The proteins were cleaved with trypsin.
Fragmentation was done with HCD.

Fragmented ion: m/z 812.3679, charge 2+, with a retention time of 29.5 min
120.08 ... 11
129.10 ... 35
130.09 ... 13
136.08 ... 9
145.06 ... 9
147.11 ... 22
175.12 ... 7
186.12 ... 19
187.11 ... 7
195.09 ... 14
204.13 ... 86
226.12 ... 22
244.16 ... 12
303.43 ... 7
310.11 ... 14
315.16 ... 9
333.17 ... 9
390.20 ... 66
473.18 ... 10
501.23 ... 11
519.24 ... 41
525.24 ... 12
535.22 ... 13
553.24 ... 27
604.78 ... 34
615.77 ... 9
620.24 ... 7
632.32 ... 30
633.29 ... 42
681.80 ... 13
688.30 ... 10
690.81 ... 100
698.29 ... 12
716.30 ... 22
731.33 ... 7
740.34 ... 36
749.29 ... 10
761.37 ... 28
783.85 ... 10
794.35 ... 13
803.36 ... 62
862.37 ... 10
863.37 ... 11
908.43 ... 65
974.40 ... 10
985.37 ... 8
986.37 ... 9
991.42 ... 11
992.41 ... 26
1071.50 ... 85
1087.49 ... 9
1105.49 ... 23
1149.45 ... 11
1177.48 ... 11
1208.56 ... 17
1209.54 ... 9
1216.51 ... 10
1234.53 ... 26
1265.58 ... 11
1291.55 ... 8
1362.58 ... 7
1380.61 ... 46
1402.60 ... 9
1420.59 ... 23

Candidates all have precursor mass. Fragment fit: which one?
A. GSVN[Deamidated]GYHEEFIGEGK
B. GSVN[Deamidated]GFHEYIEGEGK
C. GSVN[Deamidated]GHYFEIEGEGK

Option C, GSVN[Deamidated]GHYFEIEGEGK. Matching the b and y ions to the spectrum gives 19 for A, 20 for B and 26 for C.

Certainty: firm, 99%
Assignments:
mz,ion
147.11,y1
204.13,y2
333.17,y3
390.20,y4
519.24,y5
632.32,y6
761.37,y7
908.43,y8
1071.50,y9
1208.56,y10
604.78,y10++
1265.58,y11
633.29,y11++
1380.61,y12
690.81,y12++
740.34,y13++
783.85,y14++
145.06,b2
553.24,b6
716.30,b7
863.37,b8
992.41,b9
1105.49,b10
1234.53,b11
1291.55,b12
1420.59,b13
129.10,y1-H2O
130.09,y1-NH3
186.12,y2-H2O
187.11,y2-NH3
315.16,y3-H2O
501.23,y5-H2O
1362.58,y12-H2O
681.80,y12-H2O++
731.33,y13-H2O++
226.12,b3-H2O
535.22,b6-H2O
698.29,b7-H2O
974.40,b9-H2O
1087.49,b10-H2O
1216.51,b11-H2O
525.24,a6
688.30,a7
803.36,precursor-H2O++
195.09,internal GH
310.11,internal N[Deamidated]GH
473.18,internal N[Deamidated]GHY
120.08,immonium F
136.08,immonium Y